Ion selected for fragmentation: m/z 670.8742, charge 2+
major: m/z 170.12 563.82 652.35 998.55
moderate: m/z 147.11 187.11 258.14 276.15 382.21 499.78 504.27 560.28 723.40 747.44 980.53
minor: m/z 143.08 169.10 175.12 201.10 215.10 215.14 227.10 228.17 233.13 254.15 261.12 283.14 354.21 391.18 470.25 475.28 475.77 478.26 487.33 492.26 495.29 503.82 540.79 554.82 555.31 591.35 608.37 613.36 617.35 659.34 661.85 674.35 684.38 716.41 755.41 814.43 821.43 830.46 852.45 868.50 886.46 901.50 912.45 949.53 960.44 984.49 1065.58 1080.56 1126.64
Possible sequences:
1. DVKPANVLLDEK - 0.99
Mods: none
Calculated mass: 1339.7347 Da
Share of listed intensity explained: 58%
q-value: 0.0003
Peak assignments: {"y9": 998.55, "y10(2+)": 563.82, "a2": 187.11, "y2": 276.15, "y9(2+)": 499.78, "y9-H2O": 980.53, "y2-H2O": 258.14, "internal PANV": 382.21, "y1": 147.11, "y4": 504.27, "y11(2+)": 613.36, "y5": 617.35, "b10": 1065.58, "y8": 901.50, "y10": 1126.64, "internal PANVL": 495.29, "y3": 391.18, "y10-NH3(2+)": 555.31, "y7": 830.46, "internal PAN": 283.14, "internal PANVLL": 608.37, "internal VK": 228.17, "y6": 716.41, "b2": 215.10, "y10-H2O(2+)": 554.82, "internal PA": 169.10}

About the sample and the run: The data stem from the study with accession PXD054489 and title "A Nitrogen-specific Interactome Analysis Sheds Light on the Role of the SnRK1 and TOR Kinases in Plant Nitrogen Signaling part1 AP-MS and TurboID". The analysed material came from Arabidopsis thaliana. AP-MS: IgG magnetic bead purification of GSrhino baits, on-bead Trypsin/Lys-C digest. PL-MS: TurboID biotinylation, streptavidin enrichment under denaturing conditions, on-bead digest plus acid elution. Nano-LC on 50 cm µPAC C18 column, Q Exactive DDA top5, positive mode. The sample: strain: PSB-D cell culture; material: cell suspension culture cells. The protein sample was treated with trypsin for digestion. MS used: Q Exactive.